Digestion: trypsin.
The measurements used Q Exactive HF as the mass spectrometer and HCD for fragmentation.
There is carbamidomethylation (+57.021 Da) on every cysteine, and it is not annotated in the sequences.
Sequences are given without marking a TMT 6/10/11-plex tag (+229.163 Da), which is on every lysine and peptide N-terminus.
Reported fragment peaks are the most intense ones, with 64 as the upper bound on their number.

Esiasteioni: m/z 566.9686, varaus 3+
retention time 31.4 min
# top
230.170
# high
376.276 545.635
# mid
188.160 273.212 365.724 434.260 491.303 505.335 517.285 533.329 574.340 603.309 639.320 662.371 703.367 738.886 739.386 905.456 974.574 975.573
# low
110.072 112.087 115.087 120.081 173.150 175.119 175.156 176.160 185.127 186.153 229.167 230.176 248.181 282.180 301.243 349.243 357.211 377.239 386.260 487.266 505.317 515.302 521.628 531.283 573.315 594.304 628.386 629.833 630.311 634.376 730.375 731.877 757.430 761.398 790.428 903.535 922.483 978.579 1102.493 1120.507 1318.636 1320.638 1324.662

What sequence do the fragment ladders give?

In neutral form, the 3+ precursor at m/z 566.9686 has a mass of 1697.884 Da.

b ions in order from the N-terminus, measured from a proton (1.007):
b1 377.239: +376.232 = F with the terminal +229.16
b2 434.260: +57.021 = G
b3 533.329: +99.069 = V
b4 662.371: +129.042 = E
b5 790.428: +128.057 = Q
b6 905.456: +115.028 = D
Remaining mass between the last b ion and MH+ - H2O: 775.42 = a gap, left open

What the steps support is FGVEQD<775.42>; they leave the rest open.

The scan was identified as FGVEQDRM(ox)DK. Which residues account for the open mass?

The gap of 775.42 is RM(ox)DK(tmt), calculated 775.421.
The whole peptide comes to 1697.881 Da, against 1697.884 measured.

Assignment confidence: 0.99
Peak labels:
mz,ion
112.087,imm(R-NH3)
120.081,imm(F)
230.170,cleaved tag
349.243,a1+
376.276,y1+
377.239,b1+
434.260,b2+
491.303,y2+
505.335,a3+
531.283,b7++
533.329,b3+
545.635,precursor-CH4SO+++
574.340,y3-CH4SO+
634.376,a4+
662.371,b4+
790.428,b5+
905.456,b6+